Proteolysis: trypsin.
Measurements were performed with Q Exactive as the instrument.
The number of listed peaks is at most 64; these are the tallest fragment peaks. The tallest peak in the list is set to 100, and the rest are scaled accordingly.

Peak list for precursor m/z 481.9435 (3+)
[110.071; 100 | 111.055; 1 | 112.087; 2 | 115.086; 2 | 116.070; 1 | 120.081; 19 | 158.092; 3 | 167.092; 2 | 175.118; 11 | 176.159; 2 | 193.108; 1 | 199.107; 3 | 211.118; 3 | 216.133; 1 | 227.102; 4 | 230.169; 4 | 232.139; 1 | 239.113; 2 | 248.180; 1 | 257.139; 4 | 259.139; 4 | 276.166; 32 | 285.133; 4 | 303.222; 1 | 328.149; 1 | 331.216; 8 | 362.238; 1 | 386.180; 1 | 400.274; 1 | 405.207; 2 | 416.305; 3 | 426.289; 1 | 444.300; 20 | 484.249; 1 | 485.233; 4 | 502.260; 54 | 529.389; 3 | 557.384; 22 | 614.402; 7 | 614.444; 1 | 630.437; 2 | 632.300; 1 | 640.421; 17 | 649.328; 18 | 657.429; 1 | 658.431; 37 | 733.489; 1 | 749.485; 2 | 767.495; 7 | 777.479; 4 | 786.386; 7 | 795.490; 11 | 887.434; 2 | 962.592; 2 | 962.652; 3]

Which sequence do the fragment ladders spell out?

For precursor m/z 481.9435 and charge 3+: neutral mass 1442.809 Da.

With water plus a proton (19.018) as the starting point, the y ladder from the C-terminus reads:
y1 175.118: +156.100 = R
y2 276.166: +101.048 = T
y3 405.207: +129.041 = E
y4 502.260: +97.053 = P
y5 649.328: +147.068 = F
y6 786.386: +137.058 = H
y7 887.434: +101.048 = T
MH+ exceeds the last y ion by 556.38, corresponding to a gap (residues unknown)

From a start of one proton (1.007), the b ions read from the N-terminal end:
b1 331.216: +330.209 = T with the terminal +229.16
b2 444.300: +113.084 = L/I
b3 557.384: +113.084 = L/I
b4 658.431: +101.047 = T
b5 795.490: +137.059 = H

Calculated mass 1442.808 Da; matched peptide (tmt)-TLITHFPETR. The masses do not tell L from I, so that choice is not read from the ladders.

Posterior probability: 0.99
Ions assigned:
110.07: imm H
112.09: imm R-NH3
120.08: imm F
158.09: y1-NH3
175.12: y1
199.11: int PE-CO
211.12: int TH-CO
227.10: int PE
230.17: intact tag
239.11: int TH
257.14: int HF-CO
259.14: y2-NH3
276.17: y2
285.13: int HF
303.22: a1
328.15: int PET
331.22: b1
386.18: int THF
405.21: y3
416.31: a2
426.29: b2-H2O
444.30: b2
484.25: y4-H2O
485.23: y4-NH3
502.26: y4
529.39: a3
557.38: b3
630.44: a4
632.30: y5-NH3
640.42: b4-H2O
649.33: y5
658.43: b4
767.50: a5
777.48: b5-H2O
786.39: y6
795.49: b5
887.43: y7